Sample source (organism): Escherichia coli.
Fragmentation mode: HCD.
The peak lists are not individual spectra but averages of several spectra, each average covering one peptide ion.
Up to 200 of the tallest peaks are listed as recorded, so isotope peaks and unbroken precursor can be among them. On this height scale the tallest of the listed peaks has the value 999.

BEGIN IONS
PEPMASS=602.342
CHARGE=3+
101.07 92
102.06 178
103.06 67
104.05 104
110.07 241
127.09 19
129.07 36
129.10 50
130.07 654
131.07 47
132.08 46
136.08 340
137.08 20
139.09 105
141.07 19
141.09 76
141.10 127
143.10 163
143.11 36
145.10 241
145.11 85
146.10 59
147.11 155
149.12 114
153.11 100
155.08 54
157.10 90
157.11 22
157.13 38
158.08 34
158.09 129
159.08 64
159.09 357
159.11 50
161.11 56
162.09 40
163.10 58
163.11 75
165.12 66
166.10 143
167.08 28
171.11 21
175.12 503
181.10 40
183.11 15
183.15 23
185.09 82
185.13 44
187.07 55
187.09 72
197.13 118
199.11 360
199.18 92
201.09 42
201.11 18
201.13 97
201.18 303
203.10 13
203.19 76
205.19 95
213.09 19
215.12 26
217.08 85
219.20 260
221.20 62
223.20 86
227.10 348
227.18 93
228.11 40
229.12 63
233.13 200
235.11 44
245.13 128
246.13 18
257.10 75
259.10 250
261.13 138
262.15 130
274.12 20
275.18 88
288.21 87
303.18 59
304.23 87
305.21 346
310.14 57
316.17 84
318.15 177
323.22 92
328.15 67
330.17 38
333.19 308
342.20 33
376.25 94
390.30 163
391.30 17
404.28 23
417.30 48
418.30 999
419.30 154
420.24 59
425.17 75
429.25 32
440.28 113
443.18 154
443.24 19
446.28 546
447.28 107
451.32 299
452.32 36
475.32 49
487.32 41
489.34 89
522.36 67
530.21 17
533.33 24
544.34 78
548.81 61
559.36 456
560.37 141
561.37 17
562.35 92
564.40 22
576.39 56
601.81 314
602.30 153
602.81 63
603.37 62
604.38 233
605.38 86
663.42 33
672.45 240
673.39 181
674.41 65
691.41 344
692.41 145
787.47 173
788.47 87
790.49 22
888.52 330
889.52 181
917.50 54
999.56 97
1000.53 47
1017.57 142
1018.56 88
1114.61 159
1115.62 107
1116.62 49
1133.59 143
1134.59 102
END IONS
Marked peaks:
175.12	y1 +R
262.15	y2 +S
333.19	y3 +A
446.28	y4 +L
559.36	y5 +L
672.45	y6 +L
787.47	y7 +D
888.52	y8 +T
1017.57	y9 +E
1114.61	y10 +P
418.30	b1 +(+304.21)-I
604.38	b2 +W
691.41	b3 +S
788.47	b4 +P
917.50	b5 +E
1018.56	b6 +T
1133.59	b7 +D
157.11	y1-H2O
158.09	y1-NH3
245.13	y2-NH3
316.17	y3-NH3
429.25	y4-NH3
999.56	y9-H2O
548.81	y10-H2O++
390.30	a1
576.39	a2
663.42	a3
889.52	a5
141.07	internal AS-H2O
157.10	internal SP-CO
157.13	internal LA-CO
159.08	internal AS
167.08	internal SP-H2O
185.09	internal SP
185.13	internal LA
199.11	internal PE-CO
199.18	internal LL-CO
201.13	internal DL-CO
217.08	internal TD
227.10	internal PE
227.18	internal LL
229.12	internal DL
246.13	internal WS-CO
274.12	internal WS
310.14	internal PET-H2O
328.15	internal PET
330.17	internal TDL
342.20	internal DLL
443.18	internal PETD
102.06	imm. E
159.09	imm. W
305.21	cleaved tag
228.11	internal PE 13C
391.30	a1 13C
419.30	b1 13C
447.28	y4 13C
560.37	y5 13C
561.37	y5 13C2
605.38	b2 13C
692.41	b3 13C
1115.62	y10 13C
1116.62	y10 13C2
1134.59	b7 13C
Peptide candidates:
* (+304.21)-IWSPETDLLLASR | 0.99
Mods: an iTRAQ 8-plex tag on the N-terminus
Theoretical neutral mass: 1804.0038 Da
Bond coverage: 12 of 12
Source protein: Glycogen synthase (glgA, P0A6U8)
Protein positions: 252-264
Order taken from the database: none